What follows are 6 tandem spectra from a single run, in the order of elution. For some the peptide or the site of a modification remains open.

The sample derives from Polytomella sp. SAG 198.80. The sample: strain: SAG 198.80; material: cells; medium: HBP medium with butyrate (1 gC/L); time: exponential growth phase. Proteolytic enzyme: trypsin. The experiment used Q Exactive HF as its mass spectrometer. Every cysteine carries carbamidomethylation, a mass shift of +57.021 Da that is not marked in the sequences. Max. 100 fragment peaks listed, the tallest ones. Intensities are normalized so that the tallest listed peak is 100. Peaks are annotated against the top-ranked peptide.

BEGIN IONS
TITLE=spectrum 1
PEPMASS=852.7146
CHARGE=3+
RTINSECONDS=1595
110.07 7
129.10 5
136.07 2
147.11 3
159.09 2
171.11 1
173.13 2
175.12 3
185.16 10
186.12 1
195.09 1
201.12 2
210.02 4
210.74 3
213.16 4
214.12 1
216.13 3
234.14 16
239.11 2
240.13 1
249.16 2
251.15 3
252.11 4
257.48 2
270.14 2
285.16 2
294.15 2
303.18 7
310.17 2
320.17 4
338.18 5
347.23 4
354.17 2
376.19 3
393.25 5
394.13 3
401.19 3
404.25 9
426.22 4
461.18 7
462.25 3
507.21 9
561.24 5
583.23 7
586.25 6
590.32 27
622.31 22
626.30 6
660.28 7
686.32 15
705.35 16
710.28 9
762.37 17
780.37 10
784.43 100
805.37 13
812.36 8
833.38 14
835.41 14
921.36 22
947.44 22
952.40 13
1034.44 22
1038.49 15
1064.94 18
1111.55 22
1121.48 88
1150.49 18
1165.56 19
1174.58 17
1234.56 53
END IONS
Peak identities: 147.11 y1, 234.14 y2, 347.23 y3, 404.25 y4, 590.32 y5, 705.35 y6, 1038.49 y9, 201.12 b2, 338.18 b3, 1121.48 b10, 561.24 b10++, 1234.56 b11, 686.32 b12++, 129.10 y1-H2O, 216.13 y2-H2O, 320.17 b3-H2O, 173.13 a2, 110.07 imm H, 159.09 imm W
Candidate: VTHNGLCHSDLHM(+15.99)AFDDWGISK
Reliability: 99%

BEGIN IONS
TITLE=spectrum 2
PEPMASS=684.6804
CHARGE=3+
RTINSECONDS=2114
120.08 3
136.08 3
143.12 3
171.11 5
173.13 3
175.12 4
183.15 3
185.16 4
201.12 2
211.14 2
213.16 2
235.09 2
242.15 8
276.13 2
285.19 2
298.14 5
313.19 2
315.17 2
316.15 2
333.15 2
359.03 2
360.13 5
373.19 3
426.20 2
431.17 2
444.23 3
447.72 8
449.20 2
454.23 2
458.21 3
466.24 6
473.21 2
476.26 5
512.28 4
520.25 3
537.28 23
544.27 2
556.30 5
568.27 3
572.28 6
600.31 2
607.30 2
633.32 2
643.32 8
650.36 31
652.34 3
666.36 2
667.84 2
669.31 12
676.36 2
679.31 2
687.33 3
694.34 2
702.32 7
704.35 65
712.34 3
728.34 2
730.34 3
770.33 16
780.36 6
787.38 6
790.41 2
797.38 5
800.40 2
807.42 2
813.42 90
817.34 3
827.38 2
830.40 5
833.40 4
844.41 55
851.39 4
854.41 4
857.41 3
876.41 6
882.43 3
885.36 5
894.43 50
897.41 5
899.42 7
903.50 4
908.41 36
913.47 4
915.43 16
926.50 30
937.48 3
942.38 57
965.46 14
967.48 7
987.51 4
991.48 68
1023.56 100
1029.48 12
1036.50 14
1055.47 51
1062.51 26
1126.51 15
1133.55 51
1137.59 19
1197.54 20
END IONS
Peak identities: 175.12 y1, 466.24 y3, 537.28 y4, 650.36 y5, 813.42 y6, 926.50 y7, 1023.56 y8, 512.28 y8++, 1137.59 y9, 213.16 b2, 373.19 b3, 444.23 b4, 572.28 b5, 643.32 b6, 915.43 b9, 1029.48 b10, 520.25 y4-NH3, 712.34 b7-H2O, 827.38 b8-NH3, 185.16 a2, 360.13 int(CAQ), 431.17 int(CAQA), 136.08 imm Y
Candidate: LVCAQASNANPLYLAYQR
Reliability: 99%
Looks chimeric with: AVAAFGM(+15.99)PMGPFR (2+, m/z 684.33): 171.11 b2, 242.15 b3, 313.19 b4, 476.26 y4, 607.30 y5, 704.35 y6, 851.39 y7, 908.41 y8, 1055.47 y9, 1126.51 y10

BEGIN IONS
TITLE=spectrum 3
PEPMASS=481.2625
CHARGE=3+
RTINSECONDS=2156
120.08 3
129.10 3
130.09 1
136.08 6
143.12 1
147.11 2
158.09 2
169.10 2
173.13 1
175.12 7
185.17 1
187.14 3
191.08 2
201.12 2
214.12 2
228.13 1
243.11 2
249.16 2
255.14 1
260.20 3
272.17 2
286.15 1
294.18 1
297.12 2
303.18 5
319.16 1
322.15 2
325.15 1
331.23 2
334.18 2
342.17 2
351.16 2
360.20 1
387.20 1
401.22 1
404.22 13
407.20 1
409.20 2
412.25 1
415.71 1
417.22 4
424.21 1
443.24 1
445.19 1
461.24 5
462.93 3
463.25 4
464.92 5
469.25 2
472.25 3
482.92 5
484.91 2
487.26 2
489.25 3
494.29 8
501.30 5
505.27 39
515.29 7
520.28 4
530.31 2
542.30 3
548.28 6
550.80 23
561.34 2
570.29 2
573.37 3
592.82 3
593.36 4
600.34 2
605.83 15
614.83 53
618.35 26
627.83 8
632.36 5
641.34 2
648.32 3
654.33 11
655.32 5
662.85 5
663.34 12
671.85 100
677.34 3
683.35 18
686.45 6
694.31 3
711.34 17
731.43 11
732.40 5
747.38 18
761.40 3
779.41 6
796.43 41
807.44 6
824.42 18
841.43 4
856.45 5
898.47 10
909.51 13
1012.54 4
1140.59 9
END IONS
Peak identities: nothing assigned
Candidate: none found

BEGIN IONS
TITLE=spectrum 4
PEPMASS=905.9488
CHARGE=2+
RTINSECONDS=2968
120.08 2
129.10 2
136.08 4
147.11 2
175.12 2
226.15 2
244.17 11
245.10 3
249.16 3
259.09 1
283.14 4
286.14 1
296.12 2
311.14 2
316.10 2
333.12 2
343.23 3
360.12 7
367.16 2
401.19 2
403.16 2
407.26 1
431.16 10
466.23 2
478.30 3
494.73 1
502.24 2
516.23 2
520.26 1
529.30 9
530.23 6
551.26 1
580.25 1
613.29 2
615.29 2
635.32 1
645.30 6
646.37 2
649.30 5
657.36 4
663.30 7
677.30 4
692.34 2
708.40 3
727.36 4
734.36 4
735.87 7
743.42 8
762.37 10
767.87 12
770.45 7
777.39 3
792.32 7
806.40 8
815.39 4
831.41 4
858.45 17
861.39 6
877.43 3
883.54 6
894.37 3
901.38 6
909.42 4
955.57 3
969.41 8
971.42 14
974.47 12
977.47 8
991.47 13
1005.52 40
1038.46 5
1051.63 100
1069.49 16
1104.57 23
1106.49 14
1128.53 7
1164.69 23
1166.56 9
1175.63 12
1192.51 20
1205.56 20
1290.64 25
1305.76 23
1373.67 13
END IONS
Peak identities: 147.11 y1, 244.17 y2, 343.23 y3, 529.30 y5, 743.42 y7, 858.45 y8, 1005.52 y9, 1175.63 y11, 1290.64 y12, 767.87 y14++, 129.10 y1-H2O, 226.15 y2-H2O, 735.87 y14-CH4SO++, 249.16 a2, 286.14 int(DAV), 360.12 int(PM(+15.99)D), 431.16 int(PM(+15.99)DA), 530.23 int(PM(+15.99)DAV), 120.08 imm F, 136.08 imm Y
Candidate: IYPM(+15.99)DAVFDTLADVPK
Reliability: 99%

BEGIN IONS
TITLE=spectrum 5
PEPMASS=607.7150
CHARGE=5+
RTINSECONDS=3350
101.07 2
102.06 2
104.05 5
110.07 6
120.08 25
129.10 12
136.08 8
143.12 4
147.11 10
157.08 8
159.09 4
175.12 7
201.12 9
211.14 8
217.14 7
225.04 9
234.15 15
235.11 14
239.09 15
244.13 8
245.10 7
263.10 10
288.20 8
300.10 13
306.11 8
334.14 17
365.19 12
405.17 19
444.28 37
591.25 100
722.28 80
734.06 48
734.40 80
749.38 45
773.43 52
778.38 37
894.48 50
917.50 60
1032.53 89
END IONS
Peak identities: 147.11 y1, 234.15 y2, 444.28 y4, 773.43 y13++, 734.06 y19+++, 244.13 b2, 591.25 b5, 722.28 b6, 129.10 y1-H2O, 201.12 int(LS), 211.14 int(PL), 235.11 int(DF-CO), 245.10 int(PM(+15.99)), 263.10 int(DF), 334.14 int(DFA), 365.19 int(LHN), 405.17 int(DFAA), 102.06 imm E, 104.05 imm M, 110.07 imm H, 120.08 imm F, 734.40 y19+++ 13C
Candidate: KDMTDMLDFAALHNIKPM(+15.99)IELFPLSK
Reliability: 90%

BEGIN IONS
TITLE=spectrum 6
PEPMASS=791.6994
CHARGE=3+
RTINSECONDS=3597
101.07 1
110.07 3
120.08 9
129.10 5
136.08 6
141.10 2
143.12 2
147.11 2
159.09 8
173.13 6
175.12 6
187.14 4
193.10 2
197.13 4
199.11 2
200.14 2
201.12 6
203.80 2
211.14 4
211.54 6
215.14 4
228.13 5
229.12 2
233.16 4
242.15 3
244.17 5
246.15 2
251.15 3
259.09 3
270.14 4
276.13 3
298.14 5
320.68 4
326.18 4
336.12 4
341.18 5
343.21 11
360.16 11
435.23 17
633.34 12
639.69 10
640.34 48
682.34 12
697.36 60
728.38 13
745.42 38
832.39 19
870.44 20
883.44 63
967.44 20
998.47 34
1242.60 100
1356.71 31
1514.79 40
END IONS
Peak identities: 175.12 y1, 246.15 y2, 343.21 y3, 640.34 y6, 320.68 y6++, 697.36 y7, 883.44 y8, 998.47 y9, 1242.60 y11, 326.18 y3-NH3, 233.16 a2, 298.14 int(PAE), 360.16 int(PFD), 120.08 imm F, 159.09 imm W
Candidate: FLGTFDFSSEPFDWGPAEPAR
Reliability: 90%